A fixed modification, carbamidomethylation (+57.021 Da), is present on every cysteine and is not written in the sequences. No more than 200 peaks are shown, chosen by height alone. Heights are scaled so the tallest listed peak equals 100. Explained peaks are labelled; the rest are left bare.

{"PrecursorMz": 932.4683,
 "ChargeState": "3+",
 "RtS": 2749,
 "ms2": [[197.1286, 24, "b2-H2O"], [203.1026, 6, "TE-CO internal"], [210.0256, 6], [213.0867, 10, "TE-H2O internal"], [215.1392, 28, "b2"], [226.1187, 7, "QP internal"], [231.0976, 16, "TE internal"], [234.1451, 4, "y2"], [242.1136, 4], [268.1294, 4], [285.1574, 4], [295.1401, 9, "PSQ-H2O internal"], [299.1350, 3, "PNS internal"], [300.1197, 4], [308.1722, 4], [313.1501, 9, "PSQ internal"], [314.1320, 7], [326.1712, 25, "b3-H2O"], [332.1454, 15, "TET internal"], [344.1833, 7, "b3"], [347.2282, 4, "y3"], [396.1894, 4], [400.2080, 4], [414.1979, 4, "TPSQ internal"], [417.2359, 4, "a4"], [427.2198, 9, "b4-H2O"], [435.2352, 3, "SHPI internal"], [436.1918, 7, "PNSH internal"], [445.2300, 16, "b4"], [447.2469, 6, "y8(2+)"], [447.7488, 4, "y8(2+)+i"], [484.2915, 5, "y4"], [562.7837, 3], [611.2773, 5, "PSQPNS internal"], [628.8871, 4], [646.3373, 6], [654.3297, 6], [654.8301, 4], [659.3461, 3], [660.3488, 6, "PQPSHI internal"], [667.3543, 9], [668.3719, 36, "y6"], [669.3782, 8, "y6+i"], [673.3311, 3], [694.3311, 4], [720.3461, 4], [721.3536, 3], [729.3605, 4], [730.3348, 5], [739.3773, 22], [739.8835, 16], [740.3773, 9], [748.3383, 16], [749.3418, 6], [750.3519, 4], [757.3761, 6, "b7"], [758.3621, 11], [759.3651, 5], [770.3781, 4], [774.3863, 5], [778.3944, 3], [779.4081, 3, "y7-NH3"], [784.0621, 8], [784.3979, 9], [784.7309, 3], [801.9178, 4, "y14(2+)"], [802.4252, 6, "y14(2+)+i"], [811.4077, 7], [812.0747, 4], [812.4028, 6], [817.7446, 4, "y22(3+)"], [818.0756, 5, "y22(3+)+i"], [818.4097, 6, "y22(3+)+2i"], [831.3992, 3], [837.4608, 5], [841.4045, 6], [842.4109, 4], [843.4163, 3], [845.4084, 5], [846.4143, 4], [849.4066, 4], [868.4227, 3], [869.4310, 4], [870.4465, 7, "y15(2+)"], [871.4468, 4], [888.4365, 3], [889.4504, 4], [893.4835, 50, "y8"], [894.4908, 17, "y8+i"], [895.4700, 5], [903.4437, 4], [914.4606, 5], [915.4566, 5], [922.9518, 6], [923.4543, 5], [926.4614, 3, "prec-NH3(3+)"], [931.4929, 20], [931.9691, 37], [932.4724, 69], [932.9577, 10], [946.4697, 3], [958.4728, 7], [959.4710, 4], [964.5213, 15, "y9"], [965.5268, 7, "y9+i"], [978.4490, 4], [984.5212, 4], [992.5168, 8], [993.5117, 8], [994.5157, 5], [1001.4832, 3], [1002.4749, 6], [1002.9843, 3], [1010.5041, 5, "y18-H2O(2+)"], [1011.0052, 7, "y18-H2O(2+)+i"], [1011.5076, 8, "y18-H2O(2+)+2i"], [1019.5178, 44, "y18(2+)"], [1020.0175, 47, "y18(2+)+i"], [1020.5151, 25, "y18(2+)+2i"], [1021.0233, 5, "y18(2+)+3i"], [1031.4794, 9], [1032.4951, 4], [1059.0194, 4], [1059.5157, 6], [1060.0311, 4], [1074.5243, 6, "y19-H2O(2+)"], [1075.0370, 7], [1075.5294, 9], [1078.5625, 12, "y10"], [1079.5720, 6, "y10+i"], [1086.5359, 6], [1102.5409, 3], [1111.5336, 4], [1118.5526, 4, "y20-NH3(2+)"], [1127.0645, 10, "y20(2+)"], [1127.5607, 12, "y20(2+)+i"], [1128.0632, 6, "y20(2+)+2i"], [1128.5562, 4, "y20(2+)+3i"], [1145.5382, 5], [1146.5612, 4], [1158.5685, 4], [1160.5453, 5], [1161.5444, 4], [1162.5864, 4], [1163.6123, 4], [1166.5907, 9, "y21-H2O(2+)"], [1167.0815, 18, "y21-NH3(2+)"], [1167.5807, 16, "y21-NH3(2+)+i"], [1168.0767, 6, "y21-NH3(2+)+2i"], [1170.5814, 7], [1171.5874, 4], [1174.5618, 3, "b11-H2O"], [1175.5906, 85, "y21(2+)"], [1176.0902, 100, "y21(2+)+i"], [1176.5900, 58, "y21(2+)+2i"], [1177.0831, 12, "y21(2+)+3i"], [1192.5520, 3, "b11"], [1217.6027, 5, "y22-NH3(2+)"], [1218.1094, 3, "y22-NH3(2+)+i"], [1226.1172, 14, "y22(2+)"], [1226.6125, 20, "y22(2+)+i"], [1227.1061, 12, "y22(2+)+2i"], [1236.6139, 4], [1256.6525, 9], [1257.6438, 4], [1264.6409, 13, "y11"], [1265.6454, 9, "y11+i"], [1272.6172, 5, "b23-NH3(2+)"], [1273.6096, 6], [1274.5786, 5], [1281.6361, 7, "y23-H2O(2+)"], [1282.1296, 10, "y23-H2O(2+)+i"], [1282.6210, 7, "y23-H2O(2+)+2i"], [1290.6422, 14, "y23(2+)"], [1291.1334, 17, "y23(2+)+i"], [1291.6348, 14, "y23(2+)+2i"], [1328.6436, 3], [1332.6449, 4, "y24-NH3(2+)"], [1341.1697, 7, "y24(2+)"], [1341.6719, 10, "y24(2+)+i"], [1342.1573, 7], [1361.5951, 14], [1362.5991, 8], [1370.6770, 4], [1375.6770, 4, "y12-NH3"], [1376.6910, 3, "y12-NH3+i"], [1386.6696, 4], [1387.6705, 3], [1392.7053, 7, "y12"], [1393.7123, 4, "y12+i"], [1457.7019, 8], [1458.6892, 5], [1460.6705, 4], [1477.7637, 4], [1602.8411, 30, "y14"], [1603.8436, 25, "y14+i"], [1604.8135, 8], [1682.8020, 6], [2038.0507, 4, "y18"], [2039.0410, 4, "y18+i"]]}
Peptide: ITETPSQPNSHPIQWNAPQPSHISK as its M+1 isotope 90%
Mods: none | Protein: Fibronectin (FN1, P02751) | Position in protein: 616-640 | Neutral mass: 2794.383 Da (M+1 peak)

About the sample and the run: The origin of the sample is Homo sapiens. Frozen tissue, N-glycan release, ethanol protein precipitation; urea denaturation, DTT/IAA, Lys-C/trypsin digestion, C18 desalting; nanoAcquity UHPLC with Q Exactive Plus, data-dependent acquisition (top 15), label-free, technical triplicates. Experimental condition: material: lung tissue; clinical group: adjacent non-malignant lung tissue; method: nanoLC-MS/MS, Q Exactive Plus, data-dependent, label-free. Fragmentation | HCD.